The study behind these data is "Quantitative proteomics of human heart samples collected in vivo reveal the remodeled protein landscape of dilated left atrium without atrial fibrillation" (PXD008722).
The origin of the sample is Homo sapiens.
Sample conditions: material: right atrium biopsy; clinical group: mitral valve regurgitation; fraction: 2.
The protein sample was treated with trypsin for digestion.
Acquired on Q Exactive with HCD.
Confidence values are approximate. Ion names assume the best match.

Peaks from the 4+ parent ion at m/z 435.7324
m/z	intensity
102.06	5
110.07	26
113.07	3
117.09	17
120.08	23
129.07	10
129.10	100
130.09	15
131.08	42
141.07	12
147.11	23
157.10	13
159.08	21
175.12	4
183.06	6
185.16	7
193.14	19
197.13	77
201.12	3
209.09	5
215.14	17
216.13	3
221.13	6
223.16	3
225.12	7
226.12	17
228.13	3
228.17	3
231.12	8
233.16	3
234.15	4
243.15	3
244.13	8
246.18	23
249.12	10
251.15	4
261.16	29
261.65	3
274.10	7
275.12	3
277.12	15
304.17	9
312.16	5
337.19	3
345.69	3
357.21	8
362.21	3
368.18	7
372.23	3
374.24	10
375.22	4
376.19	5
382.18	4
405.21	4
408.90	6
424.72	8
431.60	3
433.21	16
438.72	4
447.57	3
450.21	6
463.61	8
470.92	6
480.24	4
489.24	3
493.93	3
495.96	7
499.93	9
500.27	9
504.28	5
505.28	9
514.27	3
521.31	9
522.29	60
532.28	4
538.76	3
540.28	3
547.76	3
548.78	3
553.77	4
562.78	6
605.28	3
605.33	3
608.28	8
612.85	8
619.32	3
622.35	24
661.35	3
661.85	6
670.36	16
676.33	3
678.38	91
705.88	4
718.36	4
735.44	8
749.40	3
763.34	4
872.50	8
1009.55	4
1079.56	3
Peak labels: 147.11 -> y1+ +K | 261.16 -> y2+ +N | 131.08 -> y2++ | 374.24 -> y3+ +I | 521.31 -> y4+ +F | 622.35 -> y5+ +T | 735.44 -> y6+ +I | 872.50 -> y7+ +H | 1009.55 -> y8+ +H | 505.28 -> y8++ | 337.19 -> y8+++ | 612.85 -> y10++ +SK | 408.90 -> y10+++ | 670.36 -> y11++ +D | 705.88 -> y12++ +A | 470.92 -> y12+++ | 749.40 -> y13++ +S | 499.93 -> y13+++ | 493.93 -> b13+++ | 129.10 -> y1-H2O+ | 130.09 -> y1-NH3+ | 243.15 -> y2-H2O+ | 244.13 -> y2-NH3+ | 357.21 -> y3-NH3+ | 504.28 -> y4-NH3+ | 605.33 -> y5-NH3+ | 661.35 -> y11-H2O++ | 661.85 -> y11-NH3++ | 225.12 -> b2-H2O+ | 312.16 -> b3-H2O+ | 102.06 -> a1+ | 215.14 -> a2+ | 274.10 -> internal-SAD | 362.21 -> internal-ITF | 110.07 -> imm(H) | 120.08 -> imm(F) | 500.27 -> y13+++ isotope
Proposed sequence: ELSADSKHHITFINK [99%]
Formula: C77H122N22O24; Monoisotopic mass: 1738.9002 Da; Precursor mass error: +0.1 ppm; Bond coverage: 12 of 14; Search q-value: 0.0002; Taxon: Homo sapiens; Measured neutral mass: 1738.900 Da